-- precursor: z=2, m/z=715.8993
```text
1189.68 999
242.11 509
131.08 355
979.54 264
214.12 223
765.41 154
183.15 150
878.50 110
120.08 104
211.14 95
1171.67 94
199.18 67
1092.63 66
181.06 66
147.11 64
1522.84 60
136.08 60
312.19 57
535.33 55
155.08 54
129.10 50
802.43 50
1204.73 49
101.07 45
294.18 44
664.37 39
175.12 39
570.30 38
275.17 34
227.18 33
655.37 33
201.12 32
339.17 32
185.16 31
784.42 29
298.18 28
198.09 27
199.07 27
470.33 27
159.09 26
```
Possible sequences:
#1 (+26.02)-SQPLTITEFLQK | fair, 80%
Fragment assignments:
y10	1189.68
b2	242.11
y8	979.54
a2	214.12
y6	765.41
int(PL-CO)	183.15
y7	878.50
immonium F	120.08
int(PL)	211.14
y10-H2O	1171.67
y9	1092.63
y1	147.11
int(PLT)	312.19
y4	535.33
y1-H2O	129.10
immonium Q	101.07
int(PLT-H2O)	294.18
y5	664.37
y2	275.17
int(PLTITE)	655.37
b3	339.17

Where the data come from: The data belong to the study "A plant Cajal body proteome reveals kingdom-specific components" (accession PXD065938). This one is from Nicotiana benthamiana. Experimental condition: material: leaf nuclear fractions and isolated Cajal bodies; extract: fluorescence-activated sorted nuclei and particles, crosslink reversed; method: label-free, Orbitrap Exploris 480, top20 HCD; pooled peak list. The protease here was trypsin. Charge deconvolution was applied to those fragments whose charge was readable.